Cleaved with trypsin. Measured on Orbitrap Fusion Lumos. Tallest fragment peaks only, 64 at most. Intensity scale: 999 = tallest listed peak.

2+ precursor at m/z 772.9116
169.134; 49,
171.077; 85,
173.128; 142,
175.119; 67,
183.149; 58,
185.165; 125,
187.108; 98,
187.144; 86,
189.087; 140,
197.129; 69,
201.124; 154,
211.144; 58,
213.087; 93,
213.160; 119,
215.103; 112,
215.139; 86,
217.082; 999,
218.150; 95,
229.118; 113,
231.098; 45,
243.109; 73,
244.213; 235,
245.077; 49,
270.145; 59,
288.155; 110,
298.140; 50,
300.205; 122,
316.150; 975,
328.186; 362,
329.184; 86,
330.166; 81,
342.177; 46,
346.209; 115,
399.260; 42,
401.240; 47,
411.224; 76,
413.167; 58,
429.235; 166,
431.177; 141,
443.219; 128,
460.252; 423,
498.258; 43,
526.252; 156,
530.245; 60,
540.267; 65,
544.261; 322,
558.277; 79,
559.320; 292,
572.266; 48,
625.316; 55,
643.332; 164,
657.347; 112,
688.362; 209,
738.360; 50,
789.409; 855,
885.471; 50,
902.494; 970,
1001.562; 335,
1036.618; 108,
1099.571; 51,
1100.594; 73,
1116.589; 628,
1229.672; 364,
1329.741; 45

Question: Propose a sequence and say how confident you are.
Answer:
1) TDVLDVITEVNQAK, probability 99%

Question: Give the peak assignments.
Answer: 185.165: int VL-CO | 187.108: int DV-CO | 187.144: int IT-CO | 189.087: a2 | 197.129: int IT-H2O | 201.124: y2-NH3 | 213.087: int TE-H2O | 213.160: int VL | 215.103: int DV | 215.139: int IT | 217.082: b2 | 218.150: y2 | 229.118: int LD | 231.098: int TE | 243.109: int NQ | 288.155: a3 | 298.140: b3-H2O | 316.150: b3 | 328.186: int DVL | 329.184: y3-NH3 | 330.166: int TEV | 342.177: int VNQ | 346.209: y3 | 401.240: a4 | 411.224: b4-H2O | 429.235: b4 | 460.252: y4 | 526.252: b5-H2O | 544.261: b5 | 559.320: y5 | 625.316: b6-H2O | 643.332: b6 | 688.362: y6 | 789.409: y7 | 885.471: y8-NH3 | 902.494: y8 | 1001.562: y9 | 1099.571: y10-NH3 | 1116.589: y10 | 1229.672: y11

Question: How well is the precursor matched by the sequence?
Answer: The theoretical value, m/z 772.9120, yields a relative error of -0.5 ppm.